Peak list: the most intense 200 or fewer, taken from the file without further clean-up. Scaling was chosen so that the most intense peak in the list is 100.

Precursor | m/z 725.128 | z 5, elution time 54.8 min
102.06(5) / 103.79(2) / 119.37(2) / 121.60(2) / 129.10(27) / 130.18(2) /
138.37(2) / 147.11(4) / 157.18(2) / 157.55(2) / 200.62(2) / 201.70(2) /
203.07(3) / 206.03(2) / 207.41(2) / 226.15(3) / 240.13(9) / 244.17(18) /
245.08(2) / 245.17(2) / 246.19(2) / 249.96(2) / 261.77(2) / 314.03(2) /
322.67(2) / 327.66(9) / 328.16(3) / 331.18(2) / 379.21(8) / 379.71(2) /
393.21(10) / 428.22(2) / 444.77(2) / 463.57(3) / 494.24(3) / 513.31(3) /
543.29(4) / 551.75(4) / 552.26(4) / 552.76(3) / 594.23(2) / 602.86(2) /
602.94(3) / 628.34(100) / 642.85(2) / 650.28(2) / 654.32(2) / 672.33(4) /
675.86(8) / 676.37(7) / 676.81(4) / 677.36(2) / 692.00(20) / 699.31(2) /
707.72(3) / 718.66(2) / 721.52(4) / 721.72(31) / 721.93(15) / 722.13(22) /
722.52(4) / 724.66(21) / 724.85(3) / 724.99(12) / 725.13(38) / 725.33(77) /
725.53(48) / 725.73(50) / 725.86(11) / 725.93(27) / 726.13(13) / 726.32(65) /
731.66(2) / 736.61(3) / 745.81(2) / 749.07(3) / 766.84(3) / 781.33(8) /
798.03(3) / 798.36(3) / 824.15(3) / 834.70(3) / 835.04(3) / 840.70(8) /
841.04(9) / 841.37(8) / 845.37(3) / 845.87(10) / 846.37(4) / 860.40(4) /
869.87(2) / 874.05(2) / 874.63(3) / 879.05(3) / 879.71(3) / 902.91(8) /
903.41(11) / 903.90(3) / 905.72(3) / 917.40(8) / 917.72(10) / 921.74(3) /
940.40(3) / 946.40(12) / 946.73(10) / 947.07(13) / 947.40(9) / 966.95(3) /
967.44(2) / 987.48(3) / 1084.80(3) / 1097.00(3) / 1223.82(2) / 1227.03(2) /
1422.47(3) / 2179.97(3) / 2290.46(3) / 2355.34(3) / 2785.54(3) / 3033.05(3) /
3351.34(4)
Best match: EREKEISDDEAEEEKGEKEEEDKDDEEKPK - high
Modifications: none
Chemical formula: C146H233N39O68
Monoisotopic mass: 3620.5973 Da
Protein: Heat shock protein HSP 90-beta (HSP90AB1, P08238)
Residues: 220-249
Order not fixed by the main ion series: E1-K4, E10-E14, G16-K18, D22-K23, D24-K28
Peak assignments:
- 725.33: p 5+ M+1
- 725.73: p 5+ M+3
- 725.53: p 5+ M+2
- 725.13: p 5+
- 721.72: p-NH3 5+
- 129.10: y1-H2O
- 722.13: p-NH3 5+ M+2
- 244.17: y2
- 721.93: p-NH3 5+ M+1
- 947.07: y24 3+ M+2
- 946.40: y24 3+
- 903.41: y15 2+ M+1
- 917.72: y23 3+ M+1
- 946.73: y24 3+ M+1
- 393.21: b6 2+
- 947.40: y24 3+ M+3
- 841.04: y21 3+ M+1
- 327.66: b5-H2O 2+
- 840.70: y21 3+
- 917.40: y23 3+
- 841.37: y21 3+ M+2
- 902.91: y15 2+
- 102.06: a1
- 543.29: b4
- 672.33: b5
- 552.26: y9 2+
- 721.52: p-H2O 5+
- 147.11: y1
- 551.75: b9 2+
- 860.40: y7
- 226.15: y2-H2O
- 903.90: y15 2+ M+2
- 845.37: b14 2+
- 966.95: y16 2+
- 494.24: b8 2+
- 879.05: y22 3+
- 328.16: b5-H2O 2+ M+1
- 987.48: b8
- 552.76: y9 2+ M+1
- 745.81: y12 2+
- 654.32: b5-H2O
- 245.17: y2 M+1

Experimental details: The material is from Homo sapiens. SILAC-labelled cell lysates mixed 1:1:1, LysC/trypsin digestion, TiO2 phosphopeptide enrichment (three rounds); nanoLC C18 50 cm, 250 min gradient, Q Exactive DDA Top10 (phospho) or Top12 (proteome); MaxQuant. Proteolysis was carried out with trypsin. Fragmentation by HCD.